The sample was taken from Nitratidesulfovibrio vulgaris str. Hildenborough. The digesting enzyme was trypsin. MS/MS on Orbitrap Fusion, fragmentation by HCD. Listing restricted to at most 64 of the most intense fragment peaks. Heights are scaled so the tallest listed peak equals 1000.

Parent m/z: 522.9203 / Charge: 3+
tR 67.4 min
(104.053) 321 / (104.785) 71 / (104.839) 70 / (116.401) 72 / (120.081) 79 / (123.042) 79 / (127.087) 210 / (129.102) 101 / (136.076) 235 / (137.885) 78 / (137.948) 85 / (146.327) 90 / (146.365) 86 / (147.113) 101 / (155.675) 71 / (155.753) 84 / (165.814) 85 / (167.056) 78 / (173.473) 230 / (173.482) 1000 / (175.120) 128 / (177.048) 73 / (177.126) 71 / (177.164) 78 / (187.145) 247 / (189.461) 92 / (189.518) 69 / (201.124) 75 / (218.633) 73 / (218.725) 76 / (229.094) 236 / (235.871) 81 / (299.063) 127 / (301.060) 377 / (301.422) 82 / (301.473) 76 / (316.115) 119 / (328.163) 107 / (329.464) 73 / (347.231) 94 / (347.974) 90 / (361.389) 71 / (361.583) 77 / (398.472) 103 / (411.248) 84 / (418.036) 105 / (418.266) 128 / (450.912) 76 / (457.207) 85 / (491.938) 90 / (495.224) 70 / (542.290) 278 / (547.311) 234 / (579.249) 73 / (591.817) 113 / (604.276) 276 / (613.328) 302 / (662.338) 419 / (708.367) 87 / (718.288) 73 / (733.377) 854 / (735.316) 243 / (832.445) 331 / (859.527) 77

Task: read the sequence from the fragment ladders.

Since the precursor at m/z 522.9203 has charge 3+, its neutral mass is 1565.739 Da.

y ladder, starting at 19.018 for water plus a proton, read from the C-terminus:
y1 147.113: +128.095 = K
y3 347.231: +200.118 = a gap that may be L/I + S, or T + V (this step gives no order)
y4 418.266: +71.035 = A
y5 547.311: +129.045 = E
y6 662.338: +115.027 = D
y7 733.377: +71.039 = A
y8 832.445: +99.068 = V
Delta mass, final y ion to intact peptide (MH+): 734.30 = an unread stretch

Series: b; read from: N-terminus; start: a proton (1.007):
b2 229.094: +228.087 = a gap that may be M + P, or N + N (this step gives no order)
b3 328.163: +99.069 = V
b4 457.207: +129.044 = E
b5 604.276: +147.069 = F
b6 735.316: +131.040 = M

These steps get as far as (228.087 Da)VEFMVADEA(200.118 Da)K, leaving the gaps open.

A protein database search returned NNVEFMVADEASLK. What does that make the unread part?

NN accounts for the 228.087 gap (calc. 228.086).
SL accounts for the 200.118 gap (calc. 200.116).
Peptide mass: 1565.740 Da (calculated).

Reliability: 99%
Peaks accounted for: 104.05 = imm M; 120.08 = imm F; 129.10 = y1-H2O+; 147.11 = y1+; 201.12 = y4-NH3++; 229.09 = b2+; 316.12 = internal ADE; 328.16 = b3+; 347.23 = y3+; 418.27 = y4+; 457.21 = b4+; 547.31 = y5+; 604.28 = b5+; 662.34 = y6+; 718.29 = b6-NH3+; 733.38 = y7+; 735.32 = b6+; 832.45 = y8+